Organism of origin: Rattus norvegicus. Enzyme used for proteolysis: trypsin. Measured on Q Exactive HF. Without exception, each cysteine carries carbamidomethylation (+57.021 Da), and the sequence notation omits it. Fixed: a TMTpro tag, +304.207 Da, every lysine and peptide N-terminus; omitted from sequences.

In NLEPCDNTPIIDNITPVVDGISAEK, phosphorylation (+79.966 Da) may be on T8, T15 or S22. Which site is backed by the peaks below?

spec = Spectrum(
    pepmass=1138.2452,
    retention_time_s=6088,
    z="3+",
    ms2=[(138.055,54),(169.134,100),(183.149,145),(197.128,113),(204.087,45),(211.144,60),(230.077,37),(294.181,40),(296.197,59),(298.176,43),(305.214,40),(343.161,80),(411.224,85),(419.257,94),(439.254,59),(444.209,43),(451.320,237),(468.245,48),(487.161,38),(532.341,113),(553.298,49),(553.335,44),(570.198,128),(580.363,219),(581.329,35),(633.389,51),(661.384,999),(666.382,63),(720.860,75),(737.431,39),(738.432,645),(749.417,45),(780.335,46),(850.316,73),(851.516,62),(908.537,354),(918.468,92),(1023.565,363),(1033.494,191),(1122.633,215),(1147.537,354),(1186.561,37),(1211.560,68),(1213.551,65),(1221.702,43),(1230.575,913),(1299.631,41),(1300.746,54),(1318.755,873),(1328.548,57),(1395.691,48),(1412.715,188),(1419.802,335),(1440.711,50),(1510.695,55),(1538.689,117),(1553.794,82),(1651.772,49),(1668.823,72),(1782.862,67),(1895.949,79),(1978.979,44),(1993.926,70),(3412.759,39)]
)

The position is T8, as in NLEPCDNT[+79.9663]PIIDNITPVVDGISAEK. The assignment to T8 agrees with y11 at 1419.802, b10 at 1538.689 and b14 at 1993.926, while the assignment to T15 does not. Compatible with y4 at 738.432, y7 at 1023.565 and y10 at 1318.755: T8. Not compatible: S22.

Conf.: secure
Annotation: 169.134 is internal PV-CO | 183.149 is internal PI-CO | 197.128 is internal PV | 211.144 is internal PI | 230.077 is internal DN | 296.197 is internal PVV | 298.176 is internal TPV | 305.214 is intact tag | 343.161 is internal IDN | 411.224 is internal PVVD | 419.257 is b1 | 439.254 is internal PIID | 444.209 is internal DNIT | 451.320 is y1 | 468.245 is internal PVVDG | 487.161 is internal PCDN | 532.341 is b2 | 553.298 is internal PIIDN | 580.363 is y2 | 581.329 is internal PVVDGI | 633.389 is a3 | 661.384 is b3 | 666.382 is internal PIIDNI | 738.432 is y4 | 851.516 is y5 | 908.537 is y6 | 918.468 is b5 | 1023.565 is y7 | 1033.494 is b6 | 1122.633 is y8 | 1147.537 is b7 | 1221.702 is y9 | 1230.575 is b8-H3PO4 | 1300.746 is y10-H2O | 1318.755 is y10 | 1328.548 is b8 | 1419.802 is y11 | 1440.711 is b10-H3PO4 | 1510.695 is a10 | 1538.689 is b10 | 1553.794 is b11-H3PO4 | 1651.772 is b11 | 1668.823 is b12-H3PO4 | 1782.862 is b13-H3PO4 | 1895.949 is b14-H3PO4 | 1993.926 is b14